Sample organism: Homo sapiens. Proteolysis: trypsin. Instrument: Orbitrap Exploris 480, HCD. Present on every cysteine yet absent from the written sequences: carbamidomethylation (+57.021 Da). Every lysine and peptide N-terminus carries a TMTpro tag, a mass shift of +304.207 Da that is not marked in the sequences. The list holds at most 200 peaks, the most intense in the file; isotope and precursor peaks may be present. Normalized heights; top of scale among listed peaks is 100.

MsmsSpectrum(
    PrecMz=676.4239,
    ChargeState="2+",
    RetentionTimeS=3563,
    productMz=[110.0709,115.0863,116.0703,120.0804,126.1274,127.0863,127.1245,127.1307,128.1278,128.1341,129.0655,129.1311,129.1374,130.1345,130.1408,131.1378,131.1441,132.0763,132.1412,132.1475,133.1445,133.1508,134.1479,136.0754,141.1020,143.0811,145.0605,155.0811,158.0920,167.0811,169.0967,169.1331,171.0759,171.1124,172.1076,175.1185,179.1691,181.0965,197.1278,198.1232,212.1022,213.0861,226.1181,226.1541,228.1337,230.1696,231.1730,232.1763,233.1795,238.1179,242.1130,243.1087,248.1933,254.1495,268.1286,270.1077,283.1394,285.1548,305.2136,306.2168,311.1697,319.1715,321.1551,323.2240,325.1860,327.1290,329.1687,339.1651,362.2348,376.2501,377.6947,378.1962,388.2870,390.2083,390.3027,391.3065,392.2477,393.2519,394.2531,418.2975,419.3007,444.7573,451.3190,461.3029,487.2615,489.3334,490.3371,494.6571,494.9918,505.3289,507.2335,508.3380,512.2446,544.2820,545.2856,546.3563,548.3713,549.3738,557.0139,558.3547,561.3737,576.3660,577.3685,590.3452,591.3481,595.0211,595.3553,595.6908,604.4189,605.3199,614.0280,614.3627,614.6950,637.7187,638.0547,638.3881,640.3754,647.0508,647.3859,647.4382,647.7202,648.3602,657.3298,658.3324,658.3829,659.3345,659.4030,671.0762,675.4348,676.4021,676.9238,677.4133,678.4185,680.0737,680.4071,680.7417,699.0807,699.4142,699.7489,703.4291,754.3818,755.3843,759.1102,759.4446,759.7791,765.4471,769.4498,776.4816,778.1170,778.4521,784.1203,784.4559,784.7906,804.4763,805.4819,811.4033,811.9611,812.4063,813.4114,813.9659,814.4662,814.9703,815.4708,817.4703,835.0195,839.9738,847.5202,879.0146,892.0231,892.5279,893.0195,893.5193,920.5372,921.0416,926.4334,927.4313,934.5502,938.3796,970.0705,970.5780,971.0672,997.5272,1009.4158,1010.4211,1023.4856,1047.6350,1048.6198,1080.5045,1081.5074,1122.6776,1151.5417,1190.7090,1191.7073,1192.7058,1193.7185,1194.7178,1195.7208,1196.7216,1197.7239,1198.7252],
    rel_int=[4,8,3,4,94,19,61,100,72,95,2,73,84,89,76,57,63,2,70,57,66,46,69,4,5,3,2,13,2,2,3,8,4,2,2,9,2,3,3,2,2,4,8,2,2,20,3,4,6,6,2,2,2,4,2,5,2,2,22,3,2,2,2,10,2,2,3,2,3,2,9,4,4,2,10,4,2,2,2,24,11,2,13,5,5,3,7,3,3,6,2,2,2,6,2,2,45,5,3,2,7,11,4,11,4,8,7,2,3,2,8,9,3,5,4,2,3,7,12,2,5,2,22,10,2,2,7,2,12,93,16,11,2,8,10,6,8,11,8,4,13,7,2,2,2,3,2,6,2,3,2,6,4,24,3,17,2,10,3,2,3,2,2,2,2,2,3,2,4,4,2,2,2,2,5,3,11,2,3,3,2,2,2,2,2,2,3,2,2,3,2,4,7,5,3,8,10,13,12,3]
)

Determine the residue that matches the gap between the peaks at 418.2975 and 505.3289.
The spacing of 87.0314 matches serine (S), whose residue mass is 87.0320.

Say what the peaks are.
- 451.3190: y1 +K
- 548.3713: y2 +P
- 776.4816: y4 +VE
- 847.5202: y5 +A
- 934.5502: y6 +S
- 418.2975: b1 +I
- 505.3289: b2 +S
- 576.3660: b3 +A
- 804.4763: b5 +VE
- 659.4030: y3-H2O
- 558.3547: b3-H2O
- 390.3027: a1
- 305.2136: whole tag
- 126.1274: tag reporter
- 127.1245: tag reporter
- 127.1307: tag reporter
- 128.1278: tag reporter
- 128.1341: tag reporter
- 129.1311: tag reporter
- 129.1374: tag reporter
- 130.1345: tag reporter
- 130.1408: tag reporter
- 131.1378: tag reporter
- 131.1441: tag reporter
- 132.1412: tag reporter
- 132.1475: tag reporter
- 133.1445: tag reporter
- 133.1508: tag reporter
- 134.1479: tag reporter
- 306.2168: whole tag isotope
- 391.3065: a1 isotope
- 419.3007: b1 isotope
- 549.3738: y2 isotope
- 577.3685: b3 isotope
- 805.4819: b5 isotope

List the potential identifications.
ISAVEPK, probability 0.85

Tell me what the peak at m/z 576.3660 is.
Ion b3 is the peak at m/z 576.3660: the first 3 residues (ISA), charge 1+.

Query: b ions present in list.
b1, b2, b3 and b5.

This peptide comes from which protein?
LIM domain only protein 7 (LMO7, Q8WWI1), residues 299 to 305.

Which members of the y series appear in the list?
y1, y2, y4, y5 and y6.